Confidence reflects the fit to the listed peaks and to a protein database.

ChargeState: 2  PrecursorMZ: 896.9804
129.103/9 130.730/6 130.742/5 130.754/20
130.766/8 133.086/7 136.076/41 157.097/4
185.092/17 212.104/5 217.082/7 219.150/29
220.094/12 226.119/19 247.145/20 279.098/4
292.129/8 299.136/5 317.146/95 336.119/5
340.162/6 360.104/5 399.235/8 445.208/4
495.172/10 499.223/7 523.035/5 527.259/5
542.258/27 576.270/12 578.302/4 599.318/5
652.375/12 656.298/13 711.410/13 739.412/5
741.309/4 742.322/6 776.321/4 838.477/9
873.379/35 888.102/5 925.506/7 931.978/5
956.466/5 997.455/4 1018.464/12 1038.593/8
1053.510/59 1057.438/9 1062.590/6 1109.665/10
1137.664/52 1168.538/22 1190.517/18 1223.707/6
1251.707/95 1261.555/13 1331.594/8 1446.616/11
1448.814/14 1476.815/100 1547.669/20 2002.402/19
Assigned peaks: 220.094 y2, 317.146 y3, 445.208 y4, 542.258 y5, 656.298 y6, 399.235 b3, 652.375 b6, 739.412 b7, 838.477 b8, 925.506 b9, 1038.593 b10, 1137.664 b11, 1251.707 b12, 1476.815 b14, 299.136 y3-H2O, 711.410 a7, 1109.665 a11, 1223.707 a12, 1448.814 a14, 129.103 int. GV-CO, 157.097 int. GV, 185.092 int. PS, 212.104 int. NP, 226.119 int. PQ, 340.162 int. NPQ
Peptide: RIEPGVSVSLVNPQPSN
Est. probability: 0.99
Other contenders: none
Formula: C77H129N23O26; Monoisotopic mass: 1791.9479 Da; Intensity explained: 54%; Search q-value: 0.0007; Source protein: Leucine--tRNA ligase, cytoplasmic (LARS1, Q9P2J5); Residues: 1062-1078; Taxon: Homo sapiens; Precursor neutral mass: 1791.946 Da; Order not fixed by the main ion series: R1-E3, P4-V6, S16-N17

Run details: Species sampled: Homo sapiens. The study profiles MHC class I-presented peptides of human induced pluripotent stem cells to find pluripotency-associated peptides that could serve as shared tumor-specific antigens. Three iPSC lines were analysed either untreated or after interferon gamma treatment to raise MHC-I levels, each in two technical injections. Experimental condition: strain: Fibro-iPSC; material: cells; treatment: untreated; extract: MHC class I immunoprecipitation (W6/32). There was no protease digestion in this experiment. Data acquired on Q Exactive HF.